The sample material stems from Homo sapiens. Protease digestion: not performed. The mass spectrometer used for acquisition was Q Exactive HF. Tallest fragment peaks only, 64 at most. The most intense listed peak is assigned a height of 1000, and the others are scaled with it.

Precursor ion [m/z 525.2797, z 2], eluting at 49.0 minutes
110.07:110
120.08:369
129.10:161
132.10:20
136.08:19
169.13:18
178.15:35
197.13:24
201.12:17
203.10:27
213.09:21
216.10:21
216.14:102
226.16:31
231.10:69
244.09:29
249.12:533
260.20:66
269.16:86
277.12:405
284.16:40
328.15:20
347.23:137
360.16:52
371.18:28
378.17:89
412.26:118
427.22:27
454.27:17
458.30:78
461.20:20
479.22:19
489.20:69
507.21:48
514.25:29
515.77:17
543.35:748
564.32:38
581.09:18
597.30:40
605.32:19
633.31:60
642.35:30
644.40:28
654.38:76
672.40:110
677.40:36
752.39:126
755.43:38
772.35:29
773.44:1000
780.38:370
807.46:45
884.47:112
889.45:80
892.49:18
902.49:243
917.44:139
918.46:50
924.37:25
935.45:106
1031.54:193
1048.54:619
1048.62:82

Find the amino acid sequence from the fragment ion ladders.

Precursor (2+) at m/z 525.2797: neutral mass 1048.545 Da.

y series, read from the C-terminus, starting from water plus a proton (19.018):
y1 132.10: +113.08 = L/I
y2 260.20: +128.10 = K
y3 347.23: +87.03 = S
y5 543.35: +196.12 = a mass that would fit P + V
y6 672.40: +129.05 = E
y7 773.44: +101.04 = T
y8 902.49: +129.05 = E
MH+ minus the last y ion: 147.06 = F

b series read N-terminus first; origin at a proton (1.007):
b2 277.12: +276.11 = a mass that would fit E + F
b3 378.17: +101.05 = T
b4 507.21: +129.04 = E
b ion 918.46: +411.25 = residues left unassigned
Last b ion to whole peptide (MH+, less water): 113.08 = L/I

Together the steps give FETE{196.12}SKL, with each open stretch written as its mass. Any L could be I.

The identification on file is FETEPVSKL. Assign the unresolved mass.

196.12 = PV (calculated 196.121)
The peptide's calculated mass is 1048.544 Da.

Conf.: 0.99
Labelled peaks: 132.10 is y1, 260.20 is y2, 347.23 is y3, 543.35 is y5, 672.40 is y6, 773.44 is y7, 902.49 is y8, 277.12 is b2, 378.17 is b3, 507.21 is b4, 918.46 is b8, 654.38 is y6-H2O, 755.43 is y7-H2O, 884.47 is y8-H2O, 360.16 is b3-H2O, 489.20 is b4-H2O, 772.35 is b7-H2O, 249.12 is a2, 479.22 is a4, 169.13 is int. PV-CO, 197.13 is int. PV, 203.10 is int. ET-CO, 213.09 is int. ET-H2O, 216.14 is int. SK, 231.10 is int. ET, 284.16 is int. PVS, 328.15 is int. TEP, 412.26 is int. PVSK, 427.22 is int. TEPV, 120.08 is F immonium